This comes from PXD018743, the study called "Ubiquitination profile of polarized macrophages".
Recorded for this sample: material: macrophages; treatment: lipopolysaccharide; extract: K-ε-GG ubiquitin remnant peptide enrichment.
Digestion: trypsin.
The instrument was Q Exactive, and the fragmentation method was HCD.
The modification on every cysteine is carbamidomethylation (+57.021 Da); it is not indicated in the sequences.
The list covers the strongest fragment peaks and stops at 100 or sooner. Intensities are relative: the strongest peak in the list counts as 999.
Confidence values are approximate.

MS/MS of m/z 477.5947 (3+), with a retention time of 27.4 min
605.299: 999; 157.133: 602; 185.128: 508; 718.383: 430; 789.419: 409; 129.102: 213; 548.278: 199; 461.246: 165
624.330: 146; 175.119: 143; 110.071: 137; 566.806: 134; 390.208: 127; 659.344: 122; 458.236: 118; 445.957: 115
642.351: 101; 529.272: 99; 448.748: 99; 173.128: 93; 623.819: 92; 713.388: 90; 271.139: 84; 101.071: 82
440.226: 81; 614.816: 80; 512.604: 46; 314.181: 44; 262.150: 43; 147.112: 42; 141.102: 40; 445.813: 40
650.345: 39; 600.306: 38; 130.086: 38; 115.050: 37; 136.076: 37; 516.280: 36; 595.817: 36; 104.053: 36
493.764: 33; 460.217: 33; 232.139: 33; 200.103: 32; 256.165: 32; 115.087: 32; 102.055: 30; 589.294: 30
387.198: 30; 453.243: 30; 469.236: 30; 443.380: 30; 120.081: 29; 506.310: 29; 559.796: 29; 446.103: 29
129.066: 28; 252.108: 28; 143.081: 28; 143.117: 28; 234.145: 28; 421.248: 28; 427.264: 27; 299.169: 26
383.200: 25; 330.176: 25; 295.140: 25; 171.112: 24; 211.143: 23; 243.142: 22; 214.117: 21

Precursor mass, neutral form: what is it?
1429.762 Da, calculated as (m/z − 1.00728) × 3.

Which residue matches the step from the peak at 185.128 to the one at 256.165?
The residue matching the gap of 71.037 is alanine (A), residue mass 71.037.

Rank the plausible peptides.
LAAGSK[GG]ALGSAQSR (confidence 0.99)

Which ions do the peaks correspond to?
imm. Q (101.07) | int. AA-CO (115.09) | int. AG (129.07) | int. AA (143.08) | int. LG-CO (143.12) | a2 (157.13) | int. LG (171.11) | y1 (175.12) | b2 (185.13) | int. AQ (200.10) | b3 (256.17) | y2 (262.15) | int. K[GG]A (314.18) | int. SK[GG] (330.18) | int. GSK[GG] (387.20) | y3 (390.21) | int. K[GG]AL (427.26) | int. AGSK[GG] (458.24) | y4 (461.25) | y9(2+) (516.28) | y5 (548.28) | y10(2+) (559.80) | y6 (605.30) | y12-H2O(2+) (614.82) | y12(2+) (623.82) | b6 (642.35) | y13-H2O(2+) (650.35) | y13(2+) (659.34) | b7 (713.39) | y7 (718.38) | y8 (789.42)

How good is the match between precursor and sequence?
Compared with the calculated m/z (477.5952), the error amounts to -1.0 ppm.

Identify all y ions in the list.
y1, y2, y3, y4, y5, y6, y7, y8, y9, y10, y12 and y13.